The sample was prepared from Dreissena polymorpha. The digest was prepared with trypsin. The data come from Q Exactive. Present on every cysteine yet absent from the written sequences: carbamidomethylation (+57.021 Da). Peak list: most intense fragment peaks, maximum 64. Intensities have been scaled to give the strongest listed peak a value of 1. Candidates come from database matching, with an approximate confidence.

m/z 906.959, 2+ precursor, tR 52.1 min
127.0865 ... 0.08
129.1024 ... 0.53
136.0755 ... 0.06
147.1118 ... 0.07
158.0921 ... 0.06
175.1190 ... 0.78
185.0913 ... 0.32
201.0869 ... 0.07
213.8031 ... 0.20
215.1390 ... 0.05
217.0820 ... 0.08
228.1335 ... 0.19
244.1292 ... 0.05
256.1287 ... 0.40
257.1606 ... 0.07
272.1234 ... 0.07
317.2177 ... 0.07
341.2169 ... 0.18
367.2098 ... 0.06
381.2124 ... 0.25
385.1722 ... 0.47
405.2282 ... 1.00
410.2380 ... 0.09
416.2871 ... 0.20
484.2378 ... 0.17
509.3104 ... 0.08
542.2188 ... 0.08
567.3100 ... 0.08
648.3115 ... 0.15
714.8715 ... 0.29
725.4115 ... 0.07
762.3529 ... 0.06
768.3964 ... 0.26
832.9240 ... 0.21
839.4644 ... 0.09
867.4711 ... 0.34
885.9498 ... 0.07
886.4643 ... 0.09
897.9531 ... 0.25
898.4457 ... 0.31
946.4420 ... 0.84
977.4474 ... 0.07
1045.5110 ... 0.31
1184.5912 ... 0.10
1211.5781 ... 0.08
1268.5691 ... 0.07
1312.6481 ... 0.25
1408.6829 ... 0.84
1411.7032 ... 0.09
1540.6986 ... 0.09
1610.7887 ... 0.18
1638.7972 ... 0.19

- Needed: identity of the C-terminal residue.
  Arginine, symbol R.

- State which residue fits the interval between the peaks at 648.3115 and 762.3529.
  The gap comes to 114.0414. The residue that fits is asparagine (N), residue mass 114.0429.

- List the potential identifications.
    (+42.01)-AAAEVQRVPSNAGDMVR 99%

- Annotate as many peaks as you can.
  y3: 405.23
y9: 946.44
b14: 1408.68
y1: 175.12
b4: 385.17
b3: 256.13
b8: 867.47
b2: 185.09
prec-NH3^2+: 898.45
y10: 1045.51
y13^2+: 714.87
b7: 768.40
y12-NH3: 1312.65
prec-H2O^2+: 897.95
b16: 1638.80
a3: 228.13
y15-H2O: 1610.79
b5: 484.24
y6: 648.31
y11-NH3: 1184.59
y13-NH3: 1411.70
int. PSNAGD: 542.22
int. AAE: 272.12
y2-NH3: 257.16
int. AE: 201.09
y1-NH3: 158.09
y7: 762.35

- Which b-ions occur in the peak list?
  b2, b3, b4, b5, b7, b8, b14 and b16.

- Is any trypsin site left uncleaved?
  Yes: after R7 (1 in all).